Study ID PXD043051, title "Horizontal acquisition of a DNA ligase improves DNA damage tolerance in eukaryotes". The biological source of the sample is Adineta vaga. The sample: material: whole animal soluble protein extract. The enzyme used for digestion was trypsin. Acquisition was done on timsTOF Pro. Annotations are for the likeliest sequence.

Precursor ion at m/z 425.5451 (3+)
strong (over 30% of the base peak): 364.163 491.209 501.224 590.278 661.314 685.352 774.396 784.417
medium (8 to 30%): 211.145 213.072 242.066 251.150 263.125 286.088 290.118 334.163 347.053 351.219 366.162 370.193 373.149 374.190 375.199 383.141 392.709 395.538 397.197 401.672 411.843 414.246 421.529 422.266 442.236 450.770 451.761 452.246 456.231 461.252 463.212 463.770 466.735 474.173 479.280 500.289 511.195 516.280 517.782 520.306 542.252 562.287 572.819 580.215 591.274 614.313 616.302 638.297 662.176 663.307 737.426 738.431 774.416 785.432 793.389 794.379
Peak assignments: y3 = 364.163, y4 = 501.224, y5 = 614.313, y6 = 685.352, y7 = 784.417, y7^2 = 392.709, y9^2 = 517.782, b4 = 491.209, b5 = 590.278, b6 = 661.314, b7 = 774.396, b8^2 = 456.231, y2-17 = 290.118, a2 = 213.072, a4 = 463.212, int PI = 211.145, int IH = 251.150
First choice: C[Pyro-carbamidomethyl]PIHVALHGC[Carbamidomethyl]K - 0.75; alternatively other - 0.25